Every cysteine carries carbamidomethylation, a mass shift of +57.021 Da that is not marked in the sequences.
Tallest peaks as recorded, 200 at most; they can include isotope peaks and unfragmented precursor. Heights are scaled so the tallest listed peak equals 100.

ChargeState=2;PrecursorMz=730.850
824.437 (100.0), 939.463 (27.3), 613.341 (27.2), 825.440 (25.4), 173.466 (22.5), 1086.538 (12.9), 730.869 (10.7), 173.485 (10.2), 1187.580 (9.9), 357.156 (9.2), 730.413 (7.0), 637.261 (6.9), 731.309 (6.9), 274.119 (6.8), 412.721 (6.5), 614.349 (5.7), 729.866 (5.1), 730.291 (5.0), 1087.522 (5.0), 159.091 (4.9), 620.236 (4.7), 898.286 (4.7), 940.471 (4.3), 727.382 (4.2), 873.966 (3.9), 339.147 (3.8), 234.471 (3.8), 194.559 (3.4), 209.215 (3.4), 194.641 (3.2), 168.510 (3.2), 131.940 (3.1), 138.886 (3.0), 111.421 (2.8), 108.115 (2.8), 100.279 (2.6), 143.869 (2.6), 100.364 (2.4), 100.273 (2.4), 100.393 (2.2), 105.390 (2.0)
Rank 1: WSTFDPNPAAQAR - secure
Molecular formula: C65H93N19O20
Theoretical neutral mass: 1459.6844 Da
Share of listed intensity explained: 66%
Cleavages seen: 6 of 12
Source protein: RNA-binding protein Cwf2 (cwf2, B6K822)
Position in protein: 243-255
Species: Schizosaccharomyces japonicus
Precursor neutral mass: 1459.685 Da
Residues whose order the peaks leave open: W1-S2, P8-R13
Peaks accounted for: y(6) = 613.341, y(7) +N = 727.382, y(8) +P = 824.437, y(8)²⁺ = 412.721, y(9) +D = 939.463, y(10) +F = 1086.538, y(11) +T = 1187.580, b(2) +WS = 274.119, b(5) +TFD = 637.261, b(3)-H2O = 357.156, immonium W = 159.091, y(6)+i = 614.349, y(8)+i = 825.440, y(9)+i = 940.471

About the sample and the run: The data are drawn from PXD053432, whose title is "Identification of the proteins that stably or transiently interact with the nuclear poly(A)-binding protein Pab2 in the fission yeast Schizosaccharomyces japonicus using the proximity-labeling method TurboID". The biological source of the sample is Schizosaccharomyces japonicus. Sample conditions: material: vegetative cells; genotype: Pab2-TurboID fusion; treatment: bait: Pab2-TurboID proximity labeling; extract: streptavidin enrichment of biotinylated proteins. The sample was digested using trypsin. Setup: Orbitrap Fusion, HCD.